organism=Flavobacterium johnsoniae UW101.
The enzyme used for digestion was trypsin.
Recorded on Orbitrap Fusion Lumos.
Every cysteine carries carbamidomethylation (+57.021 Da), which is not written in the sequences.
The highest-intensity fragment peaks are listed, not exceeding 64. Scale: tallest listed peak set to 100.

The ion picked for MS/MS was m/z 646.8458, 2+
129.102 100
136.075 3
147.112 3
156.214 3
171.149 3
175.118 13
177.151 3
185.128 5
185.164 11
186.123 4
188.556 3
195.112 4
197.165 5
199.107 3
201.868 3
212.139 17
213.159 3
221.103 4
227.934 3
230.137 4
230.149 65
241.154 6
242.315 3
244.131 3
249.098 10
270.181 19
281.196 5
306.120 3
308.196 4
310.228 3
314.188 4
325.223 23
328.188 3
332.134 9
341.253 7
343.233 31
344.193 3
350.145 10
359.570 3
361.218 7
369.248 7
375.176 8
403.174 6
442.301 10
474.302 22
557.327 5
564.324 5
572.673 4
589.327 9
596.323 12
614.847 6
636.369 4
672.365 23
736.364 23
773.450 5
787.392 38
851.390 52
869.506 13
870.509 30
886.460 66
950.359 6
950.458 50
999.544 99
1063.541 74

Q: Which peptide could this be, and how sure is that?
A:
#1 TKLVDM[+15.9949]DLSVR (very strong, 99%)

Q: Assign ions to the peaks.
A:
- 175.118: y1
- 185.164: int. LV-CO
- 212.139: b2-H2O
- 213.159: int. LV
- 230.149: b2
- 325.223: b3-H2O
- 328.188: int. LVD
- 341.253: int. KLV
- 343.233: b3
- 344.193: y3-NH3
- 361.218: y3
- 442.301: b4
- 474.302: y4
- 557.327: b5
- 564.324: y10-CH4SO(2+)
- 589.327: y5
- 596.323: y10(2+)
- 614.847: parent-CH4SO(2+)
- 672.365: y6-CH4SO
- 736.364: y6
- 787.392: y7-CH4SO
- 851.390: y7
- 886.460: y8-CH4SO
- 950.458: y8
- 999.544: y9-CH4SO
- 1063.541: y9

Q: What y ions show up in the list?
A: y1, y3, y4, y5, y6, y7, y8, y9 and y10.

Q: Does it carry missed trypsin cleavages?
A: Yes: after K2 (1 in all).

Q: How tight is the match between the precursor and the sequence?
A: Expected m/z 646.8476; deviation -2.7 ppm.

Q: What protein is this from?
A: DNA-directed RNA polymerase subunit alpha (rpoA, A5FN15), residues 259 to 269.